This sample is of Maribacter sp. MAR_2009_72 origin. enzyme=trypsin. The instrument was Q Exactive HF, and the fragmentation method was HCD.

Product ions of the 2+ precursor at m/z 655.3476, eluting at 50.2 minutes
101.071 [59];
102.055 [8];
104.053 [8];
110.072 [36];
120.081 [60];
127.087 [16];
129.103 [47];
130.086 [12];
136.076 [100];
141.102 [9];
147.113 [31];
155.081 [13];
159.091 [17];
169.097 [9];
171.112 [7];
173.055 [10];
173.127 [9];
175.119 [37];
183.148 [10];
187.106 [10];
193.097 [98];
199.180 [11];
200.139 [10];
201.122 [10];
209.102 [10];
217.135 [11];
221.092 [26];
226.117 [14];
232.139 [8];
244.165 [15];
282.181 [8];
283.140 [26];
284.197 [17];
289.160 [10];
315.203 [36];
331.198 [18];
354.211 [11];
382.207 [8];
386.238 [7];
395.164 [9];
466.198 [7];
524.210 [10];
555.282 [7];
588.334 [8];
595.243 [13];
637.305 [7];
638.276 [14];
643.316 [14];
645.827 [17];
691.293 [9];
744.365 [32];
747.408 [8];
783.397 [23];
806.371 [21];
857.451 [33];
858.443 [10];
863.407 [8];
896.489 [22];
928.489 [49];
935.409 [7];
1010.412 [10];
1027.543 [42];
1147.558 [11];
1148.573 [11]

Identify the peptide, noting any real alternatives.
GPQVALTGFYTR
Est. probability: 99%
Other candidates: n/a

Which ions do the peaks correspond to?
136.076 [Y immonium]; 120.081 [F immonium]; 101.071 [Q immonium]; 928.489 [y8]; 1027.543 [y9]; 175.119 [y1]; 857.451 [y7]; 744.365 [y6]; 283.140 [b3]; 284.197 [int. VAL]; 127.087 [a2]; 643.316 [y5]; 155.081 [b2]; 354.211 [a4]; 382.207 [b4]

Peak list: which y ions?
y1, y5, y6, y7, y8 and y9.

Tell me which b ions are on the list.
b2, b3 and b4.

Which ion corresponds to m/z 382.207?
mz=382.207; ion=b4; description=the first 4 residues (GPQV), charge 1+